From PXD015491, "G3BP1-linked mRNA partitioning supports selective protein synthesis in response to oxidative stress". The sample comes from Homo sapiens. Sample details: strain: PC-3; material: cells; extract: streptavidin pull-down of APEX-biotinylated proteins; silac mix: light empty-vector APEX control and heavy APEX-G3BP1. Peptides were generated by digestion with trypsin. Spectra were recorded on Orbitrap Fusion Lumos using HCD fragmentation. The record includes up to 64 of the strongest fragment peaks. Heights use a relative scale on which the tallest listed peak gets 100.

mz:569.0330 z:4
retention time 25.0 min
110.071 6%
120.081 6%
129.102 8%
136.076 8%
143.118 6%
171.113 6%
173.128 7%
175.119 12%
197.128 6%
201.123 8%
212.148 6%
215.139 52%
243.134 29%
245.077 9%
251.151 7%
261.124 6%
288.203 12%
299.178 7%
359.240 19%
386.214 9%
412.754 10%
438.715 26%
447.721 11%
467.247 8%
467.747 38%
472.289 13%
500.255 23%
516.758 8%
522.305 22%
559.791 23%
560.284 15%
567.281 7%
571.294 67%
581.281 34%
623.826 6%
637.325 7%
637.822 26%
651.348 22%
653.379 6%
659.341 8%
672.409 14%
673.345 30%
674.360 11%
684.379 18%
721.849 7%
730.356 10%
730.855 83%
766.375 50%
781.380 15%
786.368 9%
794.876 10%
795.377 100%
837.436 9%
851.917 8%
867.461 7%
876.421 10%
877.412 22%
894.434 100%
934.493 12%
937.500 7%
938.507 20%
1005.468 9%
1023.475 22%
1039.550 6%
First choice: R[+10.0083]QAQQER[+10.0083]DELADEIANSSGK[+8.0142]
Match probability: 99%
Runners-up: nothing close
Modified residues: a heavy SILAC label on R1, a heavy SILAC label on R7 and a heavy SILAC label on K20; Formula: C71[13C]18H149N21[15N]10O37; Calculated monoisotopic mass: 2272.1038 Da; Mass error: -0.4 ppm; Backbone bonds with an ion: 11 of 19; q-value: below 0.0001; Observed mass: 2272.103 Da; Residues whose order the peaks leave open: R1-D8, G19-K20
Peak labels:
212.148 → y2
299.178 → y3
386.214 → y4
500.255 → y5
516.758 → b8(2+)
571.294 → y6
581.281 → b9(2+)
637.822 → b10(2+)
673.345 → b11(2+)
684.379 → y7
721.849 → b12-H2O(2+)
730.855 → b12(2+)
786.368 → b13-H2O(2+)
795.377 → b13(2+)
851.917 → b14(2+)